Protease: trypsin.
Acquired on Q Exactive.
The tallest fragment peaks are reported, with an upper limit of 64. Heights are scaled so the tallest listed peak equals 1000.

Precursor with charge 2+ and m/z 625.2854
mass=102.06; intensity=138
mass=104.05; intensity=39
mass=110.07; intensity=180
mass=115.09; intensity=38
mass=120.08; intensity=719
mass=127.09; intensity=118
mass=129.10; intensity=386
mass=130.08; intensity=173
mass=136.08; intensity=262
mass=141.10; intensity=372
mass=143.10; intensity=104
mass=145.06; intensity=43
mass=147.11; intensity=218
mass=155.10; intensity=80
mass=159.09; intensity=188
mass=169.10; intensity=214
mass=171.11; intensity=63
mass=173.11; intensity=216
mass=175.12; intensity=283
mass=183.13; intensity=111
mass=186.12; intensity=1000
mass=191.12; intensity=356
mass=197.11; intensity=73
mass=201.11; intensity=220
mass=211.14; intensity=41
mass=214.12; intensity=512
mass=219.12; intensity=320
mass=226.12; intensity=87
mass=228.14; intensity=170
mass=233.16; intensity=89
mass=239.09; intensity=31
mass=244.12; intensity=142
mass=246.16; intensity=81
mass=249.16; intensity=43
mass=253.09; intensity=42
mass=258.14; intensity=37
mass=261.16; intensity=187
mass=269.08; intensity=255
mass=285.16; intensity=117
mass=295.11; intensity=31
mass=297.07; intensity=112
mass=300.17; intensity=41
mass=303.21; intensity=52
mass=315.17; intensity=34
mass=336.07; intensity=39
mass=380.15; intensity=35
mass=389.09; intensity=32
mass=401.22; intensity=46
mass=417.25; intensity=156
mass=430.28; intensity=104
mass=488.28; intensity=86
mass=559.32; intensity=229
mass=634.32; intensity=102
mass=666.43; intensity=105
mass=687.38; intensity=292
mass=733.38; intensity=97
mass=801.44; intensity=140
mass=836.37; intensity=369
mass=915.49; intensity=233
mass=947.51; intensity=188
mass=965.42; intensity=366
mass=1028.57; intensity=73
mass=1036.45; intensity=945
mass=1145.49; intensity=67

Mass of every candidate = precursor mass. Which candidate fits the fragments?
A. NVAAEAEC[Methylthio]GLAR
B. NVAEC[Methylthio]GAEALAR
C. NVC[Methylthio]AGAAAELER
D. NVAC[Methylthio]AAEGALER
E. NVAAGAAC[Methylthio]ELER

NVAEC[Methylthio]GAEALAR, labeled B.

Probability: 0.99
Explained peaks: 102.06 imm(E) | 175.12 y1 | 186.12 a2 | 214.12 b2 | 246.16 y2 | 285.16 b3 | 336.07 int EC[Methylthio]G | 430.28 y4 | 559.32 y5 | 687.38 y7 | 836.37 y8 | 965.42 y9 | 1036.45 y10